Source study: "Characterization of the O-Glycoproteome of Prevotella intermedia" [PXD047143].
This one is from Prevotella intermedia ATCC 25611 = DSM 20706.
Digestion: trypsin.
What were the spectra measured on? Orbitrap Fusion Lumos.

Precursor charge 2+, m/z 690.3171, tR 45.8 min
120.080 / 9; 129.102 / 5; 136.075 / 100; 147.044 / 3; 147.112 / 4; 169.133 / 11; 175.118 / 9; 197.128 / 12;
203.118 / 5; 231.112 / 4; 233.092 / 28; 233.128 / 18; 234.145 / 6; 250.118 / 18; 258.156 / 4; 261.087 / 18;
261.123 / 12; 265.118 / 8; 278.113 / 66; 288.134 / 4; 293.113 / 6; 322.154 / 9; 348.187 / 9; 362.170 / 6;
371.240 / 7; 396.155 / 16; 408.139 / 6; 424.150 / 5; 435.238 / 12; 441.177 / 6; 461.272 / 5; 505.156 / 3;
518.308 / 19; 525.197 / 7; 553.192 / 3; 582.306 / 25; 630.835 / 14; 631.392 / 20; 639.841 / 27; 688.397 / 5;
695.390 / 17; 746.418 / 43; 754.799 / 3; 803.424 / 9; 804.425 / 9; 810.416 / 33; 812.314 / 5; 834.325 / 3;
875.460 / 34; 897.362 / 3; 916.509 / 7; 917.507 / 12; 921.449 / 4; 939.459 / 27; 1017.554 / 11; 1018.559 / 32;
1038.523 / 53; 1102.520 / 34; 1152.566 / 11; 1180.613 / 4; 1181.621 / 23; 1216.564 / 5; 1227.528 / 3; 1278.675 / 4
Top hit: YNYEDLFIM(ox)R, confident
PTMs: oxidation on M9
Chemical formula: C63H90N14O19S
Calculated mass: 1378.6227 Da
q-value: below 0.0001
Neutral mass: 1378.620 Da
Residues whose order the peaks leave open: none
Annotation: 136.08 Y immonium, 278.11 b2, 1038.52 y8-CH4SO, 746.42 y6-CH4SO, 875.46 y7-CH4SO, 1102.52 y8, 810.42 y6, 939.46 y7, 582.31 y4, 631.39 y5-CH4SO, 518.31 y4-CH4SO, 250.12 a2, 261.09 b2-NH3, 695.39 y5, 435.24 y3, 1152.57 y9-CH4SO, 322.15 y2, 120.08 F immonium, 175.12 y1, 265.12 int(YE-CO), 371.24 y3-CH4SO, 441.18 b3, 293.11 int(YE), 408.14 int(YED), 424.15 b3-NH3, 1216.56 y9, 258.16 y2-CH4SO, 921.45 y7-H2O, 553.19 b4-NH3
Further peaks fit a co-eluting peptide: VPYTLDNLLNSK, charge 2, m/z 688.87; its peaks: 147.11 y1, 197.13 b2, 234.15 y2, 348.19 y3, 461.27 y4, 688.40 y6, 803.42 y7, 916.51 y8, 1017.55 y9, 1180.61 y10